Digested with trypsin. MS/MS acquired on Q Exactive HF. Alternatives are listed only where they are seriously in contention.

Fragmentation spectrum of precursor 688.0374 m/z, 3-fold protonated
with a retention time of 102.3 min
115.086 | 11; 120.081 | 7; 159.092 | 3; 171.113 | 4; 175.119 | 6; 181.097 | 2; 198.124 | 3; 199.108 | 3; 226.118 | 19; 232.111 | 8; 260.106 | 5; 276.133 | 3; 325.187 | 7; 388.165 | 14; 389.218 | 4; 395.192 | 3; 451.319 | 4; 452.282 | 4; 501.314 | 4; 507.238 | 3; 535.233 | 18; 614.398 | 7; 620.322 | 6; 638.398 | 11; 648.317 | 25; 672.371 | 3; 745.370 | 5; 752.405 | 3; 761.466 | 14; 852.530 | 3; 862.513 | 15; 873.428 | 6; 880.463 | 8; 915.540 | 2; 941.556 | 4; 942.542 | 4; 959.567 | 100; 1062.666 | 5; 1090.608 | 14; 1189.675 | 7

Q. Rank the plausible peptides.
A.
1. C[+57.0215]VQFLPQVMPTFLNVIR: 0.99

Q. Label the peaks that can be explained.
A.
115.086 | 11 ?; 120.081 | 7 immonium F; 159.092 | 3 ?; 171.113 | 4 int(PT-CO); 175.119 | 6 y1; 181.097 | 2 int(PT-H2O); 198.124 | 3 int(PQ-CO); 199.108 | 3 int(PT); 226.118 | 19 int(PQ); 232.111 | 8 a2; 260.106 | 5 b2; 276.133 | 3 int(QF); 325.187 | 7 int(PQV); 388.165 | 14 b3; 389.218 | 4 int(QFL); 395.192 | 3 ?; 451.319 | 4 ?; 452.282 | 4 ?; 501.314 | 4 y4; 507.238 | 3 a4; 535.233 | 18 b4; 614.398 | 7 y5; 620.322 | 6 a5; 638.398 | 11 ?; 648.317 | 25 b5; 672.371 | 3 int(PTFLNV); 745.370 | 5 b6; 752.405 | 3 ?; 761.466 | 14 y6; 852.530 | 3 ?; 862.513 | 15 y7; 873.428 | 6 b7; 880.463 | 8 ?; 915.540 | 2 ?; 941.556 | 4 y8-H2O; 942.542 | 4 y8-NH3; 959.567 | 100 y8; 1062.666 | 5 ?; 1090.608 | 14 y9; 1189.675 | 7 y10

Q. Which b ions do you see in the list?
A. b2, b3, b4, b5, b6 and b7.

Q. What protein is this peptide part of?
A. Serine/threonine-protein kinase mTOR (Mtor, P42346), residues 986 to 1002.

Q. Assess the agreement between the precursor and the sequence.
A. The deviation from the calculated m/z of 688.0374 is 0.0 ppm.